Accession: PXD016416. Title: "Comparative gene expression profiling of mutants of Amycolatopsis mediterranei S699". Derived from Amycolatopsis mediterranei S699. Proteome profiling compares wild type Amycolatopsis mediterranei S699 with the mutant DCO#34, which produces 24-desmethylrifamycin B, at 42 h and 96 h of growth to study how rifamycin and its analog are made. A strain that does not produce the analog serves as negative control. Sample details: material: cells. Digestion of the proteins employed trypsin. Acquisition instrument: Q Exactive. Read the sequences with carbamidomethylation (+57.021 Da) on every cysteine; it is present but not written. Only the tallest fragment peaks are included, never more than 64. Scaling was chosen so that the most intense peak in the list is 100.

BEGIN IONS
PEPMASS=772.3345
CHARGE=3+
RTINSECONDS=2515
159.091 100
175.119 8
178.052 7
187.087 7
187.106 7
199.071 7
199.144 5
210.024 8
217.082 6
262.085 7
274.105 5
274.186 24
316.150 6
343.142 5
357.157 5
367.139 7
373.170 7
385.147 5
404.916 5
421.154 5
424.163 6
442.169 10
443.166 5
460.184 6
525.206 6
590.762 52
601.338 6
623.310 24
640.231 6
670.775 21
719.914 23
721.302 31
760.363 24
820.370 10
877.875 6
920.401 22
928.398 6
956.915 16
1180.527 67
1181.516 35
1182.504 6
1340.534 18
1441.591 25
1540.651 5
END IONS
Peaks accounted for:
y1: 175.119
y2: 274.186
y5: 623.310
y6: 760.363
y7: 920.401
y9: 1180.527
y9^2: 590.762
y10: 1340.534
y10^2: 670.775
y11: 1441.591
y11^2: 721.302
y12: 1540.651
y13^2: 820.370
y14^2: 877.875
y15^2: 928.398
y16^2: 956.915
b2: 217.082
b4: 460.184
b2-18: 199.071
b3-18: 385.147
b4-18: 442.169
int(VV): 199.144
int(TC): 262.085
int(GTD): 274.105
int(TDV): 316.150
int(GTDV): 373.170
int(CPY): 421.154
Imm-W: 159.091
Peptide: ESWGTDVVTCPYCHGYEVR
Confidence: 0.99
Modifications: only the fixed ones
Formula: C100H143N27O33S2
Error: +1.5 ppm
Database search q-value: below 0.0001
From protein: Thioredoxin reductase (RAM_21455, A0A9R0NY33)
Location: 122-140
Organism: Amycolatopsis mediterranei
Neutral mass: 2313.982 Da
Residues whose order the peaks leave open: E1-S2, P11-Y12, G15-E17